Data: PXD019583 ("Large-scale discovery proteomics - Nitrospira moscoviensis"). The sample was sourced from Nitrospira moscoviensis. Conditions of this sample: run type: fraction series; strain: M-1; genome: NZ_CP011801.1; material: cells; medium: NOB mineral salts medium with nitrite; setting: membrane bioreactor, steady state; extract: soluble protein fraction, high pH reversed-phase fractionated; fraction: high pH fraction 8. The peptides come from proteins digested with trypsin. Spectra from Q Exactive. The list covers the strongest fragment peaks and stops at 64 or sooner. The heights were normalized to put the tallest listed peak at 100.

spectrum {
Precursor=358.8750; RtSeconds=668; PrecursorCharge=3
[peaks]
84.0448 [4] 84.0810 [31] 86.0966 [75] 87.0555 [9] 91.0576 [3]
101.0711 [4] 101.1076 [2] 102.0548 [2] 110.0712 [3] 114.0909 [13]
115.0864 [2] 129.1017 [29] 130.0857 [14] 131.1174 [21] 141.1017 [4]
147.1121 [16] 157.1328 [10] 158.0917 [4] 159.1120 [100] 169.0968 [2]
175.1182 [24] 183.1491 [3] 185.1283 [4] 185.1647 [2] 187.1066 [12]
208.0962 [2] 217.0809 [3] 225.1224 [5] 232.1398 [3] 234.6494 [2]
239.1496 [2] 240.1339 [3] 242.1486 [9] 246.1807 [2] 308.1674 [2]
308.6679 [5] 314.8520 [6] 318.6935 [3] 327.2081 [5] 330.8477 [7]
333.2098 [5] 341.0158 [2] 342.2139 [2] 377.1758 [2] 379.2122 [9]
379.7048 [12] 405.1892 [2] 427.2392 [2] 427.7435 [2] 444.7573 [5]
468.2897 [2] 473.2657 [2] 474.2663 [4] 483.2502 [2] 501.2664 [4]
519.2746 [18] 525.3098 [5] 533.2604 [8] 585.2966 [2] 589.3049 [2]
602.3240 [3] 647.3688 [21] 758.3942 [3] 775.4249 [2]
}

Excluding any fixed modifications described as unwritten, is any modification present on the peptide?
Nope.

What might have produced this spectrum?
SVLQKGESVK (very high, 99%)

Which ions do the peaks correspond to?
84.0448 is immonium E-H2O, 84.0810 is immonium K-NH3, 86.0966 is immonium L/I, 101.0711 is immonium Q, 101.1076 is immonium K, 102.0548 is immonium E, 129.1017 is y1-H2O, 130.0857 is y1-NH3, 147.1121 is y1, 159.1120 is a2, 169.0968 is b2-H2O, 187.1066 is b2, 217.0809 is ES internal, 242.1486 is LQ internal, 246.1807 is y2, 333.2098 is y3, 379.2122 is y7-H2O^2, 379.7048 is y7-NH3^2, 444.7573 is y8^2, 501.2664 is y5-H2O, 519.2746 is y5, 647.3688 is y6, 758.3942 is y7-NH3, 775.4249 is y7

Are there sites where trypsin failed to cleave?
Missed sites: 1, after K5.

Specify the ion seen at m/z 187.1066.
For m/z 187.1066, the assignment is b2: the first 2 residues (SV), charge 1+.

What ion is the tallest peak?
You are looking at a2 at m/z 159.1120, which corresponds to the first 2 residues (SV), charge 1+, minus CO.